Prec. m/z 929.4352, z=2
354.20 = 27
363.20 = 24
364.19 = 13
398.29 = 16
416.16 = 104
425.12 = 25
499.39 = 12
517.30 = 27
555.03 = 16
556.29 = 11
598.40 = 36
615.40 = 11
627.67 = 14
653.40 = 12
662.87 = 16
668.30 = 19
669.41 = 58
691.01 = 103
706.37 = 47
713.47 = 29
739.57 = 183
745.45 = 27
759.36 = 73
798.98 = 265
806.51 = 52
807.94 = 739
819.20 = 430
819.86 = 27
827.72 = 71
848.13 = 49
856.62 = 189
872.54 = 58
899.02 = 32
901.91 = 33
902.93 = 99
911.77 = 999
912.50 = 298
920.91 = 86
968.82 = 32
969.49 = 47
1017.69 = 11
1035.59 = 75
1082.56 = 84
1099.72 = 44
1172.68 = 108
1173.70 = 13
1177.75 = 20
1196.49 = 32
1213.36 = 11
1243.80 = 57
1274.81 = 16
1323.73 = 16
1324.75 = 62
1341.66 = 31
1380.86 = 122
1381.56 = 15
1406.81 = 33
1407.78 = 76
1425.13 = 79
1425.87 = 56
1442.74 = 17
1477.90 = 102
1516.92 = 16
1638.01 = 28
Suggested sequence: QDHPHAHYINQTPDGK, probability 99%
Mods: none | Formula: C80H116N26O26 | Theoretical neutral mass: 1856.8554 Da | Precursor error: +0.2 ppm | Intensity explained: 58% | Bonds covered: 10 of 15 | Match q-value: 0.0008 | Taxon: Staphylococcus aureus | Precursor neutral mass: 1856.856 Da
Interpreted peaks: 363.20 = b3-H2O, 416.16 = y4, 517.30 = y5, 598.40 = b5-NH3, 669.41 = b6-NH3, 691.01 = y12^2, 739.57 = y13^2, 759.36 = y7, 798.98 = y14-H2O^2, 806.51 = b7-NH3, 807.94 = y14^2, 819.20 = b14-H2O^2, 856.62 = b15^2 or y15-H2O^2, 872.54 = y8, 969.49 = b8-NH3, 1035.59 = y9, 1082.56 = b9-NH3, 1099.72 = b9, 1172.68 = y10, 1173.70 = y10+i, 1196.49 = b10-NH3, 1243.80 = y11, 1323.73 = b11-H2O, 1324.75 = b11-NH3, 1341.66 = b11, 1380.86 = y12, 1425.87 = b12-NH3, 1442.74 = b12, 1477.90 = y13

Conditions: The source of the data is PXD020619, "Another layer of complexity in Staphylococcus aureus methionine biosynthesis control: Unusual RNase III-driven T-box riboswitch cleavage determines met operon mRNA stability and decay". The sample was sourced from Staphylococcus aureus subsp. aureus str. Newman. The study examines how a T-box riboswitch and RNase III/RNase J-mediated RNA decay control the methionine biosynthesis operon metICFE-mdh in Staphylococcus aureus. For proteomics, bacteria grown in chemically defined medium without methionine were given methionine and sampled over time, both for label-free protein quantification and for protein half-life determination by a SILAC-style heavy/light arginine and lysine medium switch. Conditions of this sample: strain: Newman; material: cells; medium: chemically defined medium without methionine; treatment: methionine addition after methionine deprivation; dose: 10 mM methionine. Digestion enzyme: trypsin. Expect fragment mass errors of up to 0.5 m/z.